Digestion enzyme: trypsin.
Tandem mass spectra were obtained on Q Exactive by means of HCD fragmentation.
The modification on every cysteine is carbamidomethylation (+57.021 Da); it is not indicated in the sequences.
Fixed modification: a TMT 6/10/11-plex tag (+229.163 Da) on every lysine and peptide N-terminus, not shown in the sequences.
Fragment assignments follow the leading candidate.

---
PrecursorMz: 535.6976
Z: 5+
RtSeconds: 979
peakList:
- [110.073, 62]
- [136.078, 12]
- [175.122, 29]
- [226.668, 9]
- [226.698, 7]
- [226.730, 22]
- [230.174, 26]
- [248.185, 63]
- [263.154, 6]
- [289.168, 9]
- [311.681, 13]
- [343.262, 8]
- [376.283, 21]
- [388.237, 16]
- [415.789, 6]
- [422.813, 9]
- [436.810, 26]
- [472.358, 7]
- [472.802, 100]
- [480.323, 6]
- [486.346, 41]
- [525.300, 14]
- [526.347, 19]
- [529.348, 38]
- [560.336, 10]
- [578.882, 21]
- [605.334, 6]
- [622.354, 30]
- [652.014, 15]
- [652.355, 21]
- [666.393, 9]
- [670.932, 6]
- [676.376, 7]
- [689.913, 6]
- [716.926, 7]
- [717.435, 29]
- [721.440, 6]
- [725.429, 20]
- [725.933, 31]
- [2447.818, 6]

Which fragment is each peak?
175.122 y1 +R, 289.168 y2 +N, 388.237 y3 +V, 525.300 y4 +H, 263.154 y4^2, 622.354 y5 +P, 311.681 y5^2, 472.802 b4^2, 529.348 b5^2 +I, 578.882 b6^2 +V, 670.932 b8^2 +PS, 560.336 b11^3 +SHN, 652.014 b13^3 +CD, 605.334 y5-NH3, 110.073 imm(H), 230.174 cleaved tag, 652.355 b13^3 13C

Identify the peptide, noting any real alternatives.
KLEDIVPSSHNCDVPHVNR
Confidence: 99%

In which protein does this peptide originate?
Eukaryotic translation initiation factor 5A-1 (ELF5A-1, Q9XI91), residues 69 to 87; number of other genes with the same peptide: 4.

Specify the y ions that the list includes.
y1, y2, y3, y4 and y5.

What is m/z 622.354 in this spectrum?
You are looking at y5 at m/z 622.354, which corresponds to the last 5 residues (PHVNR), charge 1+.